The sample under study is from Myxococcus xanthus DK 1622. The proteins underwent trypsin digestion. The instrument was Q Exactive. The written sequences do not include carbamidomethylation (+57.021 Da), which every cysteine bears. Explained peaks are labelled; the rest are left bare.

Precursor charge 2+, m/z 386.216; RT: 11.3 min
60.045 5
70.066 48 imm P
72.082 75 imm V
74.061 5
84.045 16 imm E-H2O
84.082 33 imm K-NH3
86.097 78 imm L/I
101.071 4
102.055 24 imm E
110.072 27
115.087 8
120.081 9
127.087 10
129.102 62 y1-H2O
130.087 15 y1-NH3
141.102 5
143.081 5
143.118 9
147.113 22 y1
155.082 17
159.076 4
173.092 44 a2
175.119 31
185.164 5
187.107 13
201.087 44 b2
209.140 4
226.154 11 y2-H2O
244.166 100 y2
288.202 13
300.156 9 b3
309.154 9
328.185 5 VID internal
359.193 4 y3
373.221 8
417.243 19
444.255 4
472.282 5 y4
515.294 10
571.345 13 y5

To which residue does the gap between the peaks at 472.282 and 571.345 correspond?
Gap of 99.063 observed, consistent with residue mass 99.068 for valine (V).

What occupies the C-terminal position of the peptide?
K, lysine.

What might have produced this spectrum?
AEVIDPK
ID confidence: 0.99
Could also be: nothing close

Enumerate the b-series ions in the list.
b2 and b3.

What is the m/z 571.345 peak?
Peak at m/z 571.345, assigned y5: the last 5 residues (VIDPK), charge 1+.